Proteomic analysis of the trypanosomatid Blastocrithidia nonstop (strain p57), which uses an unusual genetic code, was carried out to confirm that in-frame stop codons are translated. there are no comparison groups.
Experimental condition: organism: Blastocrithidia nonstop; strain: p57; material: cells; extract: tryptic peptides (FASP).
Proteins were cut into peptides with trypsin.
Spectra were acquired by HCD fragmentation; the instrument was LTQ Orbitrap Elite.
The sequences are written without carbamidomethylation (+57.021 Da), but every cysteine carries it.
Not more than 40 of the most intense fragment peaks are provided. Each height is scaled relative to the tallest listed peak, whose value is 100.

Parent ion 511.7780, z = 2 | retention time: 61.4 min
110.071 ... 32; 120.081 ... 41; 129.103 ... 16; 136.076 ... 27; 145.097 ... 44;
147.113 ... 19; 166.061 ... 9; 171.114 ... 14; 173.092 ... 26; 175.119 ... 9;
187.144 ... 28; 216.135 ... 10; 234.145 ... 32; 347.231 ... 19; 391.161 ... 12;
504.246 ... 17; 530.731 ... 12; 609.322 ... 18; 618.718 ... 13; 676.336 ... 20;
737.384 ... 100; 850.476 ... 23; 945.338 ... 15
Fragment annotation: 120.081 = Imm-F, 129.103 = y1-H2O, 145.097 = a2, 147.113 = y1, 171.114 = internal IG, 173.092 = b2, 216.135 = y2-H2O, 234.145 = y2, 347.231 = y3, 391.161 = internal GADF, 609.322 = y5, 676.336 = b7, 737.384 = y7, 850.476 = y8
Peptide call: ATIGADFLSK
Certainty: 99%
Modified residues: none
Formula: C46H75N11O15
Monoisotopic mass: 1021.5444 Da
Share of listed intensity explained: 71%
Bonds covered: 6 of 9
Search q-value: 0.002
Neutral mass: 1021.541 Da
Stretches of unproven order: A1-T2, G4-A5, D6-F7